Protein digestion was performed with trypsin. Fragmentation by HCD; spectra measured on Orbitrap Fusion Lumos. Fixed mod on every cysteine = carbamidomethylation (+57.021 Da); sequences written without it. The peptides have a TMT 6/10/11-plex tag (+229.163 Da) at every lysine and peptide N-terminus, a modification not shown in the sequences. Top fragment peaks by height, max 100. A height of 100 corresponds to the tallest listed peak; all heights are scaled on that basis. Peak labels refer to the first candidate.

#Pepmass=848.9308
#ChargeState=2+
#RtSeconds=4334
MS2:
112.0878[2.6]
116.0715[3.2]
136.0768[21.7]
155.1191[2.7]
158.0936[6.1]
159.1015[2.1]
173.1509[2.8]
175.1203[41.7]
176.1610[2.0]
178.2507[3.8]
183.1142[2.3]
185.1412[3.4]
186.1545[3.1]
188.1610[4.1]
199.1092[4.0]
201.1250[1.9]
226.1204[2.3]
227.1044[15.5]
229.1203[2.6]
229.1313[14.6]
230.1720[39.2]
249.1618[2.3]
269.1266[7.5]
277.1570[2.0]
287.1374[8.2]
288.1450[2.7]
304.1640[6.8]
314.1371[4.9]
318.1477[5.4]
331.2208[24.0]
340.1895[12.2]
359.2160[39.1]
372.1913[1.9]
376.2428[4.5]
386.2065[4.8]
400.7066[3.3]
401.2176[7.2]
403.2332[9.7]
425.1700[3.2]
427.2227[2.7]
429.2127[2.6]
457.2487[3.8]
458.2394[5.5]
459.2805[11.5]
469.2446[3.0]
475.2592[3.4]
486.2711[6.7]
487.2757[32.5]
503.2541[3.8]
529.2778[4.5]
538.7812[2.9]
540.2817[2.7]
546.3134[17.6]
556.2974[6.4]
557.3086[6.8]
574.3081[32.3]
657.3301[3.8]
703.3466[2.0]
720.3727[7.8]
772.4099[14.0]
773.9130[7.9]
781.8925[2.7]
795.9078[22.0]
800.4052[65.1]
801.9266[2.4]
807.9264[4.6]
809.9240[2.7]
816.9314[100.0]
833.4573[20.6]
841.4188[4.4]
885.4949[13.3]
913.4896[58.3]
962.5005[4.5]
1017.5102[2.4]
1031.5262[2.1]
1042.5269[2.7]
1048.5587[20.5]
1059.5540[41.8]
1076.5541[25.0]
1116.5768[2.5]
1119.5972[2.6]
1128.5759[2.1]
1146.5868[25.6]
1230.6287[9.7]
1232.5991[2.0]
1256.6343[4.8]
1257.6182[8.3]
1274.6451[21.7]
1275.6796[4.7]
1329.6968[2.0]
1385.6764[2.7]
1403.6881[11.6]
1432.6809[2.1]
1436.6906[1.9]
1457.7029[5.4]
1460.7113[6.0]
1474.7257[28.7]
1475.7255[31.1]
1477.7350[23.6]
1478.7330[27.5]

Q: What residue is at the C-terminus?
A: Arginine [R].

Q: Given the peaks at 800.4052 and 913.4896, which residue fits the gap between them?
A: Measured gap 113.0844 versus residue mass 113.0841: a match to leucine or isoleucine (L/I).

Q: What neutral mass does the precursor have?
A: 1695.847 Da, i.e. (m/z − 1.00728) × 2.

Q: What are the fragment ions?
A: 175.1203: y1, 304.1640: y2, 403.2332: y3, 359.2160: b1, 487.2757: b2, 574.3081: b3, 800.4052: b5, 913.4896: b6, 1076.5541: b7, 158.0936: y1-NH3, 287.1374: y2-NH3, 386.2065: y3-NH3, 486.2711: y4-CH4SO, 557.3086: y5-CH4SO, 720.3727: y6-CH4SO, 833.4573: y7-CH4SO, 962.5005: y8-CH4SO, 1059.5540: y9-CH4SO, 1146.5868: y10-CH4SO, 1274.6451: y11-CH4SO, 556.2974: b3-H2O, 1230.6287: b9-CH4SO, 1329.6968: b10-CH4SO, 331.2208: a1, 459.2805: a2, 546.3134: a3, 772.4099: a5, 885.4949: a6, 1048.5587: a7, 816.9314: precursor-CH4SO++, 314.1371: int SPE, 340.1895: int PEL, 427.2227: int SPEL, 503.2541: int PELY, 112.0878: imm R-NH3, 136.0768: imm Y, 230.1720: whole tag

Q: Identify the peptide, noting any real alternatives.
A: EQSPELYAM[Oxidation]VER, probability 99%

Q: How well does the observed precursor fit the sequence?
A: m/z calculated: 848.9243. Resulting error: +7.6 ppm.